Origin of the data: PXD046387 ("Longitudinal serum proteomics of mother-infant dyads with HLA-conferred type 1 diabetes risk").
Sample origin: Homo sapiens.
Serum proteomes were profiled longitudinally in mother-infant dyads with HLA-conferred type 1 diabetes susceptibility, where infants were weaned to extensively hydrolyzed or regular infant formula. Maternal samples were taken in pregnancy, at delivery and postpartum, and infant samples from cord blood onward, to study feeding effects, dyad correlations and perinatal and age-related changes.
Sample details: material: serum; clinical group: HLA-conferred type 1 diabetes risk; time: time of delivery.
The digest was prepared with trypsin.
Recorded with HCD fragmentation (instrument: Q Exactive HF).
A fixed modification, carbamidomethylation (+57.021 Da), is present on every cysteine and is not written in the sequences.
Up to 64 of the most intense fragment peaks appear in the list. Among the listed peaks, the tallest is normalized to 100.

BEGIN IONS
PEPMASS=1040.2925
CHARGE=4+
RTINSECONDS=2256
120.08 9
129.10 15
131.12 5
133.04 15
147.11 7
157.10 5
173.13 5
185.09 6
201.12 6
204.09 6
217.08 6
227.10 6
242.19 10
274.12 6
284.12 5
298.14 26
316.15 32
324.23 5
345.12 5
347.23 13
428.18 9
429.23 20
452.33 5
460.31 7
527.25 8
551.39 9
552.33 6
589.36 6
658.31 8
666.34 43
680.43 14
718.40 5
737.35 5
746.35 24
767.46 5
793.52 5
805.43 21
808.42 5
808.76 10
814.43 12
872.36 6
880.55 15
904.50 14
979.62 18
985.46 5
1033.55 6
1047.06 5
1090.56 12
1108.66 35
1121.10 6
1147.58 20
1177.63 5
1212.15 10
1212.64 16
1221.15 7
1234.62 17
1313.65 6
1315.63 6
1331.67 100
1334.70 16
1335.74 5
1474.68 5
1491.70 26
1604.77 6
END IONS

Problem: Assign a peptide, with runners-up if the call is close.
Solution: DTVIKPLLVEPEGLEKETTFNSLLCPSGGEVSEELSLK, very strong

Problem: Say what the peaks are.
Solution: [(1331.67, "y13+"), (666.34, "y13++"), (1108.66, "b10+"), (316.15, "b3+"), (1491.70, "y14+"), (298.14, "b3-H2O+"), (746.35, "y14++"), (805.43, "y7+"), (429.23, "b4+"), (1147.58, "y11+"), (979.62, "b9+"), (1234.62, "y12+"), (1212.64, "b22-NH3++"), (133.04, "Imm-C(cam)"), (880.55, "b8+"), (129.10, "y1-H2O+"), (904.50, "y8+"), (347.23, "y3+"), (1090.56, "y10+"), (814.43, "b22+++"), (242.19, "y2-H2O+"), (1212.15, "b22-H2O++"), (120.08, "Imm-F"), (428.18, "internal PSGGE"), (527.25, "internal PSGGEV"), (1221.15, "b22++"), (147.11, "y1+"), (460.31, "y4+"), (589.36, "y5+"), (274.12, "internal LC"), (217.08, "b2+"), (201.12, "internal TV"), (1604.77, "y15+"), (185.09, "internal PS"), (227.10, "internal EP"), (1313.65, "y13-H2O+"), (345.12, "internal CPS"), (1047.06, "b19++"), (737.35, "y14-H2O++"), (1177.63, "b21++"), (767.46, "b7+"), (452.33, "internal IKPL"), (284.12, "internal PEG"), (324.23, "internal PLL"), (173.13, "internal TV-CO"), (157.10, "internal PS-CO"), (718.40, "y6+"), (1474.68, "y14-NH3+")]

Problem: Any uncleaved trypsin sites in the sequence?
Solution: Number missed: 1, directly after K16.

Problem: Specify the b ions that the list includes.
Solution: b2, b3, b4, b7, b8, b9, b10, b19, b21 and b22.

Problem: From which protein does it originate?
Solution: Alpha-2-macroglobulin (A2M, P01023), residues 897 to 934.